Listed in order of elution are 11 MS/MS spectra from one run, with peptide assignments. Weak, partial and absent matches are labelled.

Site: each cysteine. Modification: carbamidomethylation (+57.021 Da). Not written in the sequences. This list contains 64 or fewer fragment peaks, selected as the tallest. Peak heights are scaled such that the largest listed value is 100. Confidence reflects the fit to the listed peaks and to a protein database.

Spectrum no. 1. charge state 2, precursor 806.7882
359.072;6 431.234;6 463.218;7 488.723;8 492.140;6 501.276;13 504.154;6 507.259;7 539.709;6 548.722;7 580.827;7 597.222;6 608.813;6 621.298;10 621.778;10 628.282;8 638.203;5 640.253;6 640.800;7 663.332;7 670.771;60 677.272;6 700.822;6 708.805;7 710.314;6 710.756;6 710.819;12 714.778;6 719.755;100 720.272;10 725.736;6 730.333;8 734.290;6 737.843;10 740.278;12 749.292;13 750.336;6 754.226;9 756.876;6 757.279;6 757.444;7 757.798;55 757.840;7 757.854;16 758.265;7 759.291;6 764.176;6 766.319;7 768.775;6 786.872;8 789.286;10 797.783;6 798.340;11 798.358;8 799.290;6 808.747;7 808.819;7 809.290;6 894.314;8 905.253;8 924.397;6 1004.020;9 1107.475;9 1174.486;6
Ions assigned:
| m/z | ion |
|---|---|
| 719.755 | y13^2 |
| 670.771 | y13-98^2 |
| 710.756 | y13-18^2 |
| 894.314 | b9-18 |
| 757.798 | precursor-98^2 |
| 797.783 | precursor-18^2 |
Peptide call: SSPSTGS[Phospho]LDS[Phospho]GNESK (prob. 15%); else SSPSTGS[Phospho]LDSGNES[Phospho]K (prob. 10%); else SSPST[Phospho]GSLDS[Phospho]GNESK (prob. 10%); else SSPST[Phospho]GS[Phospho]LDSGNESK (prob. 5%)
Localization is not certain.

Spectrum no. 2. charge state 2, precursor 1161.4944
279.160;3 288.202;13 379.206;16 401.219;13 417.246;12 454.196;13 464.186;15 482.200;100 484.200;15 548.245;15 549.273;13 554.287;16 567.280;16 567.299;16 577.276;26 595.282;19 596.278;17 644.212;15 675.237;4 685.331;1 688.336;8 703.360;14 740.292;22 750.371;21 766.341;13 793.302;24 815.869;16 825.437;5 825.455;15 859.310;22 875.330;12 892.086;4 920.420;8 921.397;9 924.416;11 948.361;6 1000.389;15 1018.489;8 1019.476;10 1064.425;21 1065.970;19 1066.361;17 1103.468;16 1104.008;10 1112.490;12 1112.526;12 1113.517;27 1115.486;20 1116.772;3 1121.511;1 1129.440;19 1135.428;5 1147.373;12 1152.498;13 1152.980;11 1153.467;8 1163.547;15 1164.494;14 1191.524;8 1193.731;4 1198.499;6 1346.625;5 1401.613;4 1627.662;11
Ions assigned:
| m/z | ion |
|---|---|
| 288.202 | y2 +IR |
| 417.246 | y3 +E |
| 482.200 | b4 |
| 595.282 | b5 +I |
| 1121.511 | b11 |
| 464.186 | b4-18 |
| 577.276 | b5-18 |
| 1191.524 | b12-17 |
| 1152.498 | precursor-18^2 |
| 1152.980 | precursor-17^2 |
| 379.206 | int(QHI) |
Peptide call: ESQHIPTAEGASGS[Phospho]NTEEEIR (prob. 35%); else ESQHIPTAEGAS[Phospho]GSNTEEEIR (prob. 25%); else ESQHIPTAEGASGSNT[Phospho]EEEIR (prob. 15%); else ESQHIPT[Phospho]AEGASGSNTEEEIR (prob. 15%)
Localization is not certain.
Species: Homo sapiens

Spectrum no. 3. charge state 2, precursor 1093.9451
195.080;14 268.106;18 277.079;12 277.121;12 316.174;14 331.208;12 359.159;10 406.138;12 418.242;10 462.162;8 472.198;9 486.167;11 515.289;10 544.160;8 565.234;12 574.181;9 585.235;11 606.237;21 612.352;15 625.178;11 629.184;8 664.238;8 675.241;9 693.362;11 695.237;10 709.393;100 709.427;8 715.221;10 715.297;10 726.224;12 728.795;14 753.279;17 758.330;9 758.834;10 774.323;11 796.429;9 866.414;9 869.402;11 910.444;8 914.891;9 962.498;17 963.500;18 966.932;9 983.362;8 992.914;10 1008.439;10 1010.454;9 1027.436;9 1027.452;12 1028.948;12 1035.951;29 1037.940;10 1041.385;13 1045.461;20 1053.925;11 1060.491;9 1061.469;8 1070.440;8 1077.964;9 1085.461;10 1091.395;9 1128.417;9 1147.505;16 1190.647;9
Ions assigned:
| m/z | ion |
|---|---|
| 331.208 | y3 +GVR |
| 418.242 | y4 +S |
| 515.289 | y5 +P |
| 612.352 | y6 +P |
| 709.393 | y7 +P |
| 796.429 | y8 +S |
| 1060.491 | y10 +PS[Phospho] |
| 1147.505 | y11 +S |
| 606.237 | b5 |
| 753.279 | b6 +M[Oxidation] |
| 962.498 | y10-98 |
| 963.500 | y10-98 13C |
Peptide call: EAFEEM[Oxidation]EGTSPS[Phospho]SPPPSGVR (prob. 65%); else EAFEEM[Oxidation]EGTSPSS[Phospho]PPPSGVR (prob. 20%); else EAFEEM[Oxidation]EGTS[Phospho]PSSPPPSGVR (prob. 10%)
Localization is not certain.
Species: Homo sapiens

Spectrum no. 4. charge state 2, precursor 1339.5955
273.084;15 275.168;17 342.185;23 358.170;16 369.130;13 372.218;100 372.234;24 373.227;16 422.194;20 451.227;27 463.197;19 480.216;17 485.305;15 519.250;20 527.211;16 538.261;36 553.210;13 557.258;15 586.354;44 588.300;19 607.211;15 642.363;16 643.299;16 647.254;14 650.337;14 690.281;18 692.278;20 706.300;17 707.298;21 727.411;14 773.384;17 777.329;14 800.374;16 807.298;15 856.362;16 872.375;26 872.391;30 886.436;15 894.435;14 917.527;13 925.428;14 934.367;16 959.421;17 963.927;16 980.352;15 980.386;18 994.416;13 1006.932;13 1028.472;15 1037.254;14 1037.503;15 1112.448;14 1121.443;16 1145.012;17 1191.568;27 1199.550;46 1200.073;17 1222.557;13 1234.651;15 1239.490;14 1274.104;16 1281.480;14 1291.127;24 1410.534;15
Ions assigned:
| m/z | ion |
|---|---|
| 275.168 | y2 +QK |
| 372.218 | y3 +P |
| 485.305 | y4 +I |
| 586.354 | y5 +T |
| 1199.550 | y26^2 |
| 807.298 | b8 |
| 451.227 | b5-98 |
| 538.261 | b6-98 |
| 872.391 | b9-98 |
| 959.421 | b10-98 |
Peptide call: LS[Phospho]PGNSGNYSSGASSASASGSSVTIPQK (prob. 70%); else LSPGNSGNYSSGASSASASGS[Phospho]SVTIPQK (prob. 5%)
Localization is not certain.

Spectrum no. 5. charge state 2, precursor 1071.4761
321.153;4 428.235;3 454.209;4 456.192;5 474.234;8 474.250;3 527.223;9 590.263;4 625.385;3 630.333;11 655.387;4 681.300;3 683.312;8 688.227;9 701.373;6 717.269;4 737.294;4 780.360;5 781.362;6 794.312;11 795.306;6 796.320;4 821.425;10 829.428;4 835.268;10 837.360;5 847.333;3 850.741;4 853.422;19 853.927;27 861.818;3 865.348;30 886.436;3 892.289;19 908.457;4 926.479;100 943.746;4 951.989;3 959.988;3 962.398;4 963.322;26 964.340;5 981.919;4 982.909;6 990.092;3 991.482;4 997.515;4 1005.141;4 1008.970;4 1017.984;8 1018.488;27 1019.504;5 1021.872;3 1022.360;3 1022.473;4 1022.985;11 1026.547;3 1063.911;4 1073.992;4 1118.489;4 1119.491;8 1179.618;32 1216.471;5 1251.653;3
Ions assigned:
| m/z | ion |
|---|---|
| 474.234 | y6 |
| 630.333 | y8 +GV |
| 701.373 | y9 +A |
| 829.428 | y11 +GA |
| 926.479 | y12 +P |
| 1179.618 | y15 +PGV |
| 853.422 | y21^2 |
| 688.227 | b7 |
| 835.268 | b8 +M[Oxidation] |
| 892.289 | b9 +G |
| 963.322 | b10 +A |
| 1216.471 | b13 +PGV |
| 821.425 | y21-64^2 |
| 590.263 | b7-98 |
| 737.294 | b8-98 |
| 794.312 | b9-98 |
| 865.348 | b10-98 |
| 962.398 | b11-98 |
| 1118.489 | b13-98 |
| 1022.473 | precursor-98^2 |
| 456.192 | int(PPGM[Oxidation]G) |
| 853.927 | y21^2 13C |
Peptide call: [Gln->pyro-Glu]-QSGT[Phospho]PPGM[Oxidation]GAPGVPGAAGVGGAGGR (prob. 70%); else [Gln->pyro-Glu]-QS[Phospho]GTPPGM[Oxidation]GAPGVPGAAGVGGAGGR (prob. 15%)
Localization is not certain.
Species: Homo sapiens

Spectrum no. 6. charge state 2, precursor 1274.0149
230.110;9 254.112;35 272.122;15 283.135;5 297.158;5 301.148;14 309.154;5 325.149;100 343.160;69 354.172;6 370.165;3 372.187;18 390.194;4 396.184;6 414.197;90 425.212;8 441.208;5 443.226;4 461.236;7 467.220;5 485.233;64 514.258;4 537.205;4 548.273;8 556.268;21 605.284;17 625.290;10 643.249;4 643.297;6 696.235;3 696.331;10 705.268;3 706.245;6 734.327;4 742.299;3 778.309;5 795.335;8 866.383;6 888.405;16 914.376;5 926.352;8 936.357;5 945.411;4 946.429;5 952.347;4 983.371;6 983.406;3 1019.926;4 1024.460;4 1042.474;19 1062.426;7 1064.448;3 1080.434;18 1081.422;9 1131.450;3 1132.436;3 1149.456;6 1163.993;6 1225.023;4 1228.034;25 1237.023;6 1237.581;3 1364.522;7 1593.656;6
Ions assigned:
| m/z | ion |
|---|---|
| 390.194 | y4 |
| 461.236 | y5 +A |
| 548.273 | y6 +S |
| 605.284 | y7 +G |
| 734.327 | y8 +E |
| 888.405 | y10 +PG |
| 945.411 | y11 +G |
| 1042.474 | y12 +P |
| 230.110 | b3 +AAS |
| 301.148 | b4 +A |
| 372.187 | b5 +A |
| 443.226 | b6 +A |
| 514.258 | b7 +A |
| 1024.460 | y12-18 |
| 283.135 | b4-18 |
| 354.172 | b5-18 |
| 425.212 | b6-18 |
| 1225.023 | precursor-98^2 |
Peptide call: AASAAAAS[Phospho]AAAASAASGS[Phospho]PGPGEGSAGGEK (prob. 45%); else AASAAAASAAAASAAS[Phospho]GS[Phospho]PGPGEGSAGGEK (prob. 20%); else AASAAAASAAAAS[Phospho]AASGS[Phospho]PGPGEGSAGGEK (prob. 20%); else AASAAAAS[Phospho]AAAASAAS[Phospho]GSPGPGEGSAGGEK (prob. 5%)
Localization is not certain.
Species: Homo sapiens

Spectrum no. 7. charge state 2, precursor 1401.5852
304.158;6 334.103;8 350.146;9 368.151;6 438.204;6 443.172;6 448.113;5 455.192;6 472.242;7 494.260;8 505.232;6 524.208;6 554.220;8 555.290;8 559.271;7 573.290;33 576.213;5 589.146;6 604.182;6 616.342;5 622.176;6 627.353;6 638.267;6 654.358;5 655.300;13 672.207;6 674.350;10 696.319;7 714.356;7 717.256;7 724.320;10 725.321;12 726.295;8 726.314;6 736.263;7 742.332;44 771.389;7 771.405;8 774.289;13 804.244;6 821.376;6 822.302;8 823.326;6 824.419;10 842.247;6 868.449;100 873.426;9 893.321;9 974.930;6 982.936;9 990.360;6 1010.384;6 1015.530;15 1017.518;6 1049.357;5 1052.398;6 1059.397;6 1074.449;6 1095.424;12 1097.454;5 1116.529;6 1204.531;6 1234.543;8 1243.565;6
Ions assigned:
| m/z | ion |
|---|---|
| 304.158 | y2 +ER |
| 573.290 | y5 +PTA |
| 674.350 | y6 +T |
| 771.405 | y7 +P |
| 868.449 | y8 +P |
| 1015.530 | y9 +F |
| 555.290 | y5-18 |
| 368.151 | b4-98 |
| 455.192 | b5-98 |
| 622.176 | b6-18 |
| 655.300 | b7-98 |
| 736.263 | b7-17 |
| 742.332 | b8-98 |
| 822.302 | b8-18 |
| 472.242 | int(PSSSL) |
| 494.260 | int(PPTPT) |
| 559.271 | int(PSSSLS) |
Peptide call: NS[Phospho]PSSSLSPGSGGTDSDSSFPPTPTAER (prob. 40%); else NSPS[Phospho]SSLSPGSGGTDSDSSFPPTPTAER (prob. 15%); else NSPSSSLS[Phospho]PGSGGTDSDSSFPPTPTAER (prob. 10%); else NSPSS[Phospho]SLSPGSGGTDSDSSFPPTPTAER (prob. 10%)
Localization is not certain.

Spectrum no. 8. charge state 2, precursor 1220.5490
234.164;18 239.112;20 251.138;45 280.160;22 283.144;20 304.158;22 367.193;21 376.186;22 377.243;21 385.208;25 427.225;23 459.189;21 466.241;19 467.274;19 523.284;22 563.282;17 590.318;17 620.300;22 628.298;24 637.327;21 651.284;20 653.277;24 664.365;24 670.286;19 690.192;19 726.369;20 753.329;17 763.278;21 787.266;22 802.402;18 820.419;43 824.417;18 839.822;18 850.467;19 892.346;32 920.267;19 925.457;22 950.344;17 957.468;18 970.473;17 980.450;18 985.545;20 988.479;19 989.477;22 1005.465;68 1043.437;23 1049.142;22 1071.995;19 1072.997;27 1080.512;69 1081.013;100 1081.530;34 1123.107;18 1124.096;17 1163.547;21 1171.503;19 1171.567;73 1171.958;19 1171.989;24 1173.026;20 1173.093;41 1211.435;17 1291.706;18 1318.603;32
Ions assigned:
| m/z | ion |
|---|---|
| 304.158 | y2 +ER |
| 651.284 | y5 +M[Oxidation]EA |
| 1005.465 | y9 |
| 1318.603 | y12 +QGQ |
| 988.479 | y19^2 |
| 1080.512 | y21^2 +PS |
| 1071.995 | y21-17^2 |
| 280.160 | b3-98 |
| 367.193 | b4-98 |
| 664.365 | b7-98 |
| 925.457 | b10-98 |
| 1171.567 | precursor-98^2 |
| 385.208 | int(SPSL) |
| 1081.013 | y21^2 13C |
Peptide call: S[Phospho]LPSPSLSSSVQGQGPVTM[Oxidation]EAER (prob. 55%); else SLPSPSLSSS[Phospho]VQGQGPVTM[Oxidation]EAER (prob. 15%); else SLPSPSLSS[Phospho]SVQGQGPVTM[Oxidation]EAER (prob. 10%); else SLPSPSLS[Phospho]SSVQGQGPVTM[Oxidation]EAER (prob. 5%)
Localization is not certain.
Species: Homo sapiens

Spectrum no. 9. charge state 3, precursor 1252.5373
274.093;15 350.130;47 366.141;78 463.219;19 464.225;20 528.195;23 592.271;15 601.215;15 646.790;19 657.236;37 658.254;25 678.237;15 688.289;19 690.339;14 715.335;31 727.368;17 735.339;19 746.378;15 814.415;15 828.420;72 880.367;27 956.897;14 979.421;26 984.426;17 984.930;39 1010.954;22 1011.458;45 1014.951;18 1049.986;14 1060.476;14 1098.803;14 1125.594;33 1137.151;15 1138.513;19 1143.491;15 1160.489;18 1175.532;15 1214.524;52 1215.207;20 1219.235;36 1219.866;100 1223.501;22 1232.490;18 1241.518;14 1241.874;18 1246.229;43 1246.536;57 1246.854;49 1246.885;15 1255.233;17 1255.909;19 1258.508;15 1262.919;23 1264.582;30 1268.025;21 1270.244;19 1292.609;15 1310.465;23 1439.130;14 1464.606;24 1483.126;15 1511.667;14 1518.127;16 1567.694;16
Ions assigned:
| m/z | ion |
|---|---|
| 715.335 | y6 |
| 828.420 | y7 +L |
| 1125.594 | y10 +PSI |
| 1292.609 | y11 +S[Phospho] |
| 646.790 | y11^2 |
| 984.426 | y17^2 |
| 350.130 | b3 +DSF |
| 463.219 | b4 +I |
| 592.271 | b5 +E |
| 880.367 | b8 +NSS |
| 1232.490 | b23^2 |
| 1464.606 | b27^2 |
| 688.289 | b6-18 |
| 1223.501 | b23-18^2 |
| 1219.866 | precursor-98^3 |
| 1246.536 | precursor-18^3 |
| 1246.854 | precursor-17^3 |
Peptide call: DSFIENSSSNCTSGSSKPNS[Phospho]PSIS[Phospho]PSILSNTEHK (prob. 45%); else DSFIENSSSNCTSGSSKPNSPS[Phospho]IS[Phospho]PSILSNTEHK (prob. 20%); else DSFIENSSSNCTSGSSKPNS[Phospho]PS[Phospho]ISPSILSNTEHK (prob. 10%)
Localization is not certain.

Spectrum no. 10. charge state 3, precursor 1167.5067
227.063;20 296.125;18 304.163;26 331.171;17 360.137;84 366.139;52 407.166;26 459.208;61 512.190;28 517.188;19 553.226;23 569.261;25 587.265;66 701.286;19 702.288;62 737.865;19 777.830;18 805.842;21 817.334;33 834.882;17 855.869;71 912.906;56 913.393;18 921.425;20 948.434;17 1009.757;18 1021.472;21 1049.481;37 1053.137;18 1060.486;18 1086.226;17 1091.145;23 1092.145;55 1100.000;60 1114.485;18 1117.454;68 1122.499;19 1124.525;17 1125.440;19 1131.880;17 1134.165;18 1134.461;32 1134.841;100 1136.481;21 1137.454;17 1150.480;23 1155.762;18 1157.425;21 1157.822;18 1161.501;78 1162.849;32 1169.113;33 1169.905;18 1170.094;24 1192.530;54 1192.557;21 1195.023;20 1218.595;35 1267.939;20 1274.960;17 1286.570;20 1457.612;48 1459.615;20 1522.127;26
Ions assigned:
| m/z | ion |
|---|---|
| 855.869 | y15^2 |
| 1192.530 | y22^2 |
| 1457.612 | y26^2 |
| 360.137 | b3 +TEE |
| 459.208 | b4 +V |
| 587.265 | b5 +Q |
| 702.288 | b6 +D |
| 817.334 | b7 +D |
| 1117.454 | b9 +NW |
| 569.261 | b5-18 |
| 1157.425 | b10-17 |
| 1134.841 | precursor-98^3 |
| 1161.501 | precursor-18^3 |
Peptide call: TEEVQDDNWGETTTAITGTSEHSIS[Phospho]QEDIAR (prob. 25%); else TEEVQDDNWGETTTAITGTSEHS[Phospho]ISQEDIAR (prob. 20%); else TEEVQDDNWGETTTAITGTS[Phospho]EHSISQEDIAR (prob. 10%)
Localization is not certain.

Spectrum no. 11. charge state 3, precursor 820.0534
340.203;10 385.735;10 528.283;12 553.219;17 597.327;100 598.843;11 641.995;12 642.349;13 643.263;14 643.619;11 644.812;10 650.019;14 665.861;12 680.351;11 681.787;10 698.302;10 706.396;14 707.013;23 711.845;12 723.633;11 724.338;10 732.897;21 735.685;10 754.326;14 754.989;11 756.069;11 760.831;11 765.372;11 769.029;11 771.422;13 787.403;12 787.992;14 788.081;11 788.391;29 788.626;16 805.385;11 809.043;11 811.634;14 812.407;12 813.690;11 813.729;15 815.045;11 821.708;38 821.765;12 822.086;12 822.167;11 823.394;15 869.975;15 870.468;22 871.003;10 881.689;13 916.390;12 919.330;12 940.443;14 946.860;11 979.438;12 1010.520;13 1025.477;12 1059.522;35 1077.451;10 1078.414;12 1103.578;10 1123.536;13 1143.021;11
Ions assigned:
| m/z | ion |
|---|---|
| 597.327 | y11^2 |
| 665.861 | y12^2 +H |
| 869.975 | y16^2 |
| 1059.522 | y19^2 +PDS[Phospho] |
| 553.219 | b6 |
| 681.787 | b13^2 |
| 1010.520 | y19-98^2 |
| 1103.578 | y21-98^2 |
| 1025.477 | b20-18^2 |
| 787.403 | precursor-98^3 |
Peptide call: GPGEPDS[Phospho]PTPLHPPTPPILSTDR (prob. 85%)
Modified residues: phosphorylation on S7 | Chemical formula: C105H165N28O38P | Species: Homo sapiens | Stretches of unproven order: G1-E4, P5-D6, P8-L11, P14-R23

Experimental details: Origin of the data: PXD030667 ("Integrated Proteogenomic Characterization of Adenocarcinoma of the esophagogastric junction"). Sample from Homo sapiens. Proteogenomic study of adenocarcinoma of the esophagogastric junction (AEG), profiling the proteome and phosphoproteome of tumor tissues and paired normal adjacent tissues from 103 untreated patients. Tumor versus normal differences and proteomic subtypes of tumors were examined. The digesting enzyme was trypsin. The instrument was autoflex.